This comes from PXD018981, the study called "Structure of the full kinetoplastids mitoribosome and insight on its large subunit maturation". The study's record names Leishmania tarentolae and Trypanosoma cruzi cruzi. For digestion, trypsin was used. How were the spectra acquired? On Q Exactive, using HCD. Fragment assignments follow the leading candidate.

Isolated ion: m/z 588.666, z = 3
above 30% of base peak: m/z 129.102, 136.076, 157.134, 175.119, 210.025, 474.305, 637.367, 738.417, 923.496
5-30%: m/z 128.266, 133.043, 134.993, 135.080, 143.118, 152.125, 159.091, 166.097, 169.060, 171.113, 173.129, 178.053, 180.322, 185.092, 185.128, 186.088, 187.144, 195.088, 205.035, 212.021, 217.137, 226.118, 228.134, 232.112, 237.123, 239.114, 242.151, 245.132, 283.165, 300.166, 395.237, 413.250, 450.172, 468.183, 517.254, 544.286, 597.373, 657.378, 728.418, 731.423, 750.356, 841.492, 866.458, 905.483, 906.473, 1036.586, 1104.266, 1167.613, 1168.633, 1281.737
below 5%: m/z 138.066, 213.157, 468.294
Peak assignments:
136.076,Imm-Y
143.118,internal LG-CO
157.134,a2
171.113,internal LG
175.119,y1
185.128,b2
186.088,internal GQ
217.137,internal LM-CO
242.151,b3
245.132,internal LM
300.166,internal GNK
413.250,internal LGNK
474.305,y4
597.373,b6
637.367,y5
728.418,b7
738.417,y6
841.492,b8
905.483,y8-H2O
906.473,y8-NH3
923.496,y8
1036.586,y9
1167.613,y10
Best hit: ALGNKLMLGQTYSLVR (confident, 99%)
Modified residues: none
Molecular formula: C78H134N22O22S
Monoisotopic mass: 1762.9764 Da
Share of listed intensity explained: 54%
Cleavages seen: 9 of 15
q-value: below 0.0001
Precursor neutral mass: 1762.976 Da